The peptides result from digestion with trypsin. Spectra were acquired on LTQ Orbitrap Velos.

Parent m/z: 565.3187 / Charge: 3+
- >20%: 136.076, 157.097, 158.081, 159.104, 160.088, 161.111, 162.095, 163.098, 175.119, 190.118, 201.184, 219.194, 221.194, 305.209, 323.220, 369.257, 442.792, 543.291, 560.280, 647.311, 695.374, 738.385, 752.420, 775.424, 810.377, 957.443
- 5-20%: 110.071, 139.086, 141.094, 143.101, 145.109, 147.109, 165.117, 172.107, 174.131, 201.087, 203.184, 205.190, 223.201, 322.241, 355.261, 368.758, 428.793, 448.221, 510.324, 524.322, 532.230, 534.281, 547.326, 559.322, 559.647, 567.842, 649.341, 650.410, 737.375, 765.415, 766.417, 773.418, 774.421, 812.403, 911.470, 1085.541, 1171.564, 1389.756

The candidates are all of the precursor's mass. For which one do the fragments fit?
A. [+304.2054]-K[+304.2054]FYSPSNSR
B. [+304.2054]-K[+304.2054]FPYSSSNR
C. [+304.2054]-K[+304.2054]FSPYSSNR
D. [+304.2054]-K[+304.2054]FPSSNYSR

A - [+304.2054]-K[+304.2054]FYSPSNSR. The counts of b and y ions that match are 9 for A, 5 for B, 5 for C and 5 for D.

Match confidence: firm, 99%
Fragment annotation: Y immonium at 136.08, y1 at 175.12, b1++ at 369.26, b2++ at 442.79, b3++ at 524.32, precursor-H2O+++ at 559.32, precursor-NH3+++ at 559.65, y5 at 560.28, b4++ at 567.84, y6 at 647.31, y7 at 810.38, y8 at 957.44